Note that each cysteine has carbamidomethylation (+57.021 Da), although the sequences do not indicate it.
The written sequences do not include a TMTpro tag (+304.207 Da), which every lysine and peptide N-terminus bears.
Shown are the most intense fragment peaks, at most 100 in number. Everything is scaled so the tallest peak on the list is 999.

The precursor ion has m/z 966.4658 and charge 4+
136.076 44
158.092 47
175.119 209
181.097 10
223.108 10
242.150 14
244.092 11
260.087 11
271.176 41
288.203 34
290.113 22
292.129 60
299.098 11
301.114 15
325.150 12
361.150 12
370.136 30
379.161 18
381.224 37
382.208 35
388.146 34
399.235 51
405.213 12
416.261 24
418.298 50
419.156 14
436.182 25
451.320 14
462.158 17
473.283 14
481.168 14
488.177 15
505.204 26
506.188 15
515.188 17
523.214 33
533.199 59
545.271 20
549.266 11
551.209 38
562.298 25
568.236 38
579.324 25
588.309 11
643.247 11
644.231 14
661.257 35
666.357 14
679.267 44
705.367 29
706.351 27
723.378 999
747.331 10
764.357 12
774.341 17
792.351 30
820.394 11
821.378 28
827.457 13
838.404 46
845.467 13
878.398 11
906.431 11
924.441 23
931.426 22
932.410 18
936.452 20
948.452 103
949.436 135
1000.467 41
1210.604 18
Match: IPQDSIAEIYNQWEEQGMESPLPAEDDNAIR
Estimated confidence: good, 90%
Also possible: none found
Modified residues: only the fixed ones
Molecular formula: C161[13C]7H257N41[15N]2O59S
Monoisotopic mass: 3861.8328 Da
Mass error: +0.3 ppm
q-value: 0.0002
From protein: Nuclear pore complex protein Nup107 (Nup107, Q8BH74)
Position in protein: 716-746
Precursor neutral mass: 3861.834 Da
Residues the ladder does not order: P2-S5, I6-S20, P21-L22, P23-D26, N28-A29
Identified fragments:
136.076 → Imm-Y
158.092 → y1-NH3
175.119 → y1
271.176 → y2-NH3
288.203 → y2
418.298 → b1
473.283 → y4
588.309 → y5
827.457 → b5-H2O
845.467 → b5
1000.467 → y9
1210.604 → y11

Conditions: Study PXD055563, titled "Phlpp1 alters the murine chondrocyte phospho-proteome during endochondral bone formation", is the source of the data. Sample organism: Mus musculus. Sample conditions: material: chondrocytes; extract: total protein (unenriched); fraction: 05. Digestion enzyme: trypsin. Spectra from Orbitrap Fusion Lumos.